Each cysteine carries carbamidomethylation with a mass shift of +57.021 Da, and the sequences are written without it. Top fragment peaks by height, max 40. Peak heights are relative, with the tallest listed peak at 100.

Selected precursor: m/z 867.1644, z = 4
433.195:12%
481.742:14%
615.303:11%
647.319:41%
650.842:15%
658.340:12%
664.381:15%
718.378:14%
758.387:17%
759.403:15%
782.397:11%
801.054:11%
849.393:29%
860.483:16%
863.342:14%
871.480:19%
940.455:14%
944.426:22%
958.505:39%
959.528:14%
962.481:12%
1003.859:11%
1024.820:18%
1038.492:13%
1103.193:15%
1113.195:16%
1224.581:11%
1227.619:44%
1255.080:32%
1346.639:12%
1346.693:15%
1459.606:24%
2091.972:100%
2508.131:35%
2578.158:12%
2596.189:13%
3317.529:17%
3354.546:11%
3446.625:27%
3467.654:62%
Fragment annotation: y(5) (647.319) | y(7) +MA (849.393) | y(8) +L (962.481) | y(8)^2 (481.742) | y(15)^2 (940.455) | y(17) +PD (2091.972) | y(21) (2508.131) | b(6) (758.387) | b(7) +I (871.480) | b(8) +S (958.505) | b(11) +PGD (1227.619) | y(22)-NH3 (2578.158)
ID: IQLEHHISPGDFPDCQKMQELLMAHDFTK, probability 90%
PTMs: only the fixed ones
Chemical formula: C152H233N41O46S3
Theoretical neutral mass: 3464.6316 Da
Precursor error: -0.9 ppm
Explained intensity: 44%
Cleavages seen: 9 of 28
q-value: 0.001
From protein: EH domain-containing protein 2 (EHD2, Q9NZN4)
Location: 342-370
Organism: Homo sapiens
Precursor neutral mass: 3464.628 Da
Residues the ladder does not order: I1-H6, P9-D11, P13-D14, C15-L21, M23-A24, H25-K29

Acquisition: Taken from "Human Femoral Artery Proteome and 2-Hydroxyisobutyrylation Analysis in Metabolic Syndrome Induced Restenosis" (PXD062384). The sample was taken from Homo sapiens. Cleaved with trypsin. The mass spectrometer used for acquisition was timsTOF Pro. Where isotope peaks gave a fragment's charge, it was converted to its singly charged m/z.